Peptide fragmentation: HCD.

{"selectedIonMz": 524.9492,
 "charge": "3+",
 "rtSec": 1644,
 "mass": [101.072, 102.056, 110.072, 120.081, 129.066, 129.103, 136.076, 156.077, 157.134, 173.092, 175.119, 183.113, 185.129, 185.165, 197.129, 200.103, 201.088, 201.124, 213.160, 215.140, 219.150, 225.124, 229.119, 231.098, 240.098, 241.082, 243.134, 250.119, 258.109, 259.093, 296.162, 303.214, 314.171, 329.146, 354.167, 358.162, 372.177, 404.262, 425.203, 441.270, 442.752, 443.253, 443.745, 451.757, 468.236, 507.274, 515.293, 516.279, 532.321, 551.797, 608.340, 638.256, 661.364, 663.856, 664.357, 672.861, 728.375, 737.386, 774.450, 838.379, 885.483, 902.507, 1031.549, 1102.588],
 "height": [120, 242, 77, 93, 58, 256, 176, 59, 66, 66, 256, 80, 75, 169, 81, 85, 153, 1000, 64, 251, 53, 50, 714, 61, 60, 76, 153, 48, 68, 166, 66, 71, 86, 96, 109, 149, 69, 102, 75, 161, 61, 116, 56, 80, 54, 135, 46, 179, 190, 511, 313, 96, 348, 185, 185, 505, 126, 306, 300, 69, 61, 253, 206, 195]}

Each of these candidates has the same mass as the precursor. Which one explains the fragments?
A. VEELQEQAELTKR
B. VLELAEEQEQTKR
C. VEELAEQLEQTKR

C; VEELAEQLEQTKR.

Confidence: near certain
Ion assignments: imm(Q) (101.072), imm(E) (102.056), internal LA-CO (157.134), internal AE-CO (173.092), y1 (175.119), internal LA (185.129), internal AE (201.088), a2 (201.124), internal EL-CO (215.140), internal EL-H2O (225.124), b2 (229.119), internal EE-CO (231.098), internal EQ-H2O (240.098), internal EE-H2O (241.082), internal EL (243.134), internal EQ (258.109), internal EE (259.093), internal ELA-H2O (296.162), y2 (303.214), internal ELA (314.171), internal AEQ (329.146), internal EEL-H2O (354.167), b3 (358.162), internal EEL (372.177), y3 (404.262), y7-H2O++ (442.752), y7++ (451.757), y8-H2O++ (507.274), y4-NH3 (515.293), y8++ (516.279), y4 (532.321), y9++ (551.797), y10++ (608.340), y5 (661.364), y11-H2O++ (663.856), y11-H2O++ isotope (664.357), y11++ (672.861), y12-H2O++ (728.375), y12++ (737.386), y6 (774.450), y7-NH3 (885.483), y7 (902.507), y8 (1031.549), y9 (1102.588)